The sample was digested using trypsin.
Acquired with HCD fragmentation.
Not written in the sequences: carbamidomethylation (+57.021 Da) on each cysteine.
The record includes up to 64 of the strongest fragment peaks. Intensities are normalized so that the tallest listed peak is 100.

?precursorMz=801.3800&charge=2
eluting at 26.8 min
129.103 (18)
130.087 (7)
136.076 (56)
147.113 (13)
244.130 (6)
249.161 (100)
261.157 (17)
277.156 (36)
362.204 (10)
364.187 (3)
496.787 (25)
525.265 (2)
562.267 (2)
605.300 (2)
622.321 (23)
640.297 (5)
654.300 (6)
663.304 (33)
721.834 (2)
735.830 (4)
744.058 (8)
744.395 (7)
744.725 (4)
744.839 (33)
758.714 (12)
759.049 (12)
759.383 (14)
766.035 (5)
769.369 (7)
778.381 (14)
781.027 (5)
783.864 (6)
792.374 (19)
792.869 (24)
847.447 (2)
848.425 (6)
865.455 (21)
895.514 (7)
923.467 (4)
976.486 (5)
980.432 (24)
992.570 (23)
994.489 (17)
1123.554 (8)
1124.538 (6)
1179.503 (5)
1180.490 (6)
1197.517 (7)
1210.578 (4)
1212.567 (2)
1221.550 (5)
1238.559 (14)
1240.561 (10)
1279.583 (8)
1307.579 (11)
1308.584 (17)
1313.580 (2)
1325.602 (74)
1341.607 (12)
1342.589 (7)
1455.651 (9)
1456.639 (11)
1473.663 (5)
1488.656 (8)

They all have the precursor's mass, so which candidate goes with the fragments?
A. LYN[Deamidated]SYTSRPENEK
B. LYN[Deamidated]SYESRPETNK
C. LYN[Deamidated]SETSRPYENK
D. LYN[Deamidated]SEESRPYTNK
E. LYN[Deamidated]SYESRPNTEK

Choose D, LYN[Deamidated]SEESRPYTNK. Matched b and y ions by option: 11 for A, 15 for B, 14 for C, 19 for D and 11 for E.

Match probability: 99%
Ions assigned: y1-H2O (129.10); y1-NH3 (130.09); imm. Y (136.08); y1 (147.11); y2-NH3 (244.13); a2 (249.16); y2 (261.16); b2 (277.16); y3 (362.20); a3 (364.19); y4 (525.27); y9^2 (562.27); y5-NH3 (605.30); y5 (622.32); y11-H2O^2 (654.30); y11^2 (663.30); y12-H2O^2 (735.83); y12^2 (744.84); p-H2O^2 (792.37); p-NH3^2 (792.87); y7-H2O (847.45); y7-NH3 (848.43); y7 (865.46); y8-H2O (976.49); b8 (980.43); y8 (994.49); y9 (1123.55); y10 (1210.58); b10 (1240.56); y11-H2O (1307.58); y11-NH3 (1308.58); y11 (1325.60); b11 (1341.61); b12 (1455.65); y12 (1488.66)